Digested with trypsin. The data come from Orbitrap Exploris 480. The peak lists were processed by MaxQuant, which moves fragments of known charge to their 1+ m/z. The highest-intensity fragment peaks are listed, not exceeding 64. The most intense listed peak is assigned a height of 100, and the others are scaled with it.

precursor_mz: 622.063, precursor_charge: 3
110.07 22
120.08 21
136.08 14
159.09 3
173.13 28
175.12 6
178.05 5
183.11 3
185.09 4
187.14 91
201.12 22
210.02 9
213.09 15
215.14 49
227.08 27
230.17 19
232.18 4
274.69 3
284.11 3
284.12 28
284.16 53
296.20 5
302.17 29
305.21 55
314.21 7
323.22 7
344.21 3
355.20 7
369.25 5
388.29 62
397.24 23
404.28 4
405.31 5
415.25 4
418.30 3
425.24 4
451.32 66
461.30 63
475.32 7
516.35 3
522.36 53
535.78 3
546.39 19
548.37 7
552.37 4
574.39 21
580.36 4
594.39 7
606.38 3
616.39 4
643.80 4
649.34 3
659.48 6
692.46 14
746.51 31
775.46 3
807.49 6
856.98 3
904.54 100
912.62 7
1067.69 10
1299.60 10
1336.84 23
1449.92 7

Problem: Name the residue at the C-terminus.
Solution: Lysine, written K.

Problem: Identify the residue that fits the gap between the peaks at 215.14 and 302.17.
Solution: The separation is 87.03, consistent with serine (S) at residue mass 87.03.

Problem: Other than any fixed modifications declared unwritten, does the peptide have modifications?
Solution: Yes. Reportable: a TMTpro tag on K6 and a TMTpro tag on K12.

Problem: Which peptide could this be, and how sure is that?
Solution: TLSIIK[TMTpro]PDAVAK[TMTpro], firm

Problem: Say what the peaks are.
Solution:
* 451.32 = y1
* 522.36 = y2
* 692.46 = y4
* 807.49 = y5
* 904.54 = y6
* 1336.84 = y7
* 1449.92 = y8
* 215.14 = b2
* 302.17 = b3
* 415.25 = b4
* 284.16 = b3-18
* 397.24 = b4-18
* 187.14 = a2
* 616.39 = p-17^3+
* 173.13 = LS-28 internal
* 183.11 = LS-18 internal
* 185.09 = PD-28 internal
* 201.12 = LS internal
* 213.09 = PD internal
* 284.12 = PDA internal
* 546.39 = IK[TMTpro] internal
* 659.48 = IIK[TMTpro] internal
* 746.51 = SIIK[TMTpro] internal
* 305.21 = cleaved tag

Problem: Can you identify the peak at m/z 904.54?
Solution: The peak at m/z 904.54 is assigned to y6, which represents the last 6 residues (PDAVAK), charge 1+.

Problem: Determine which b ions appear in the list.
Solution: b2, b3 and b4.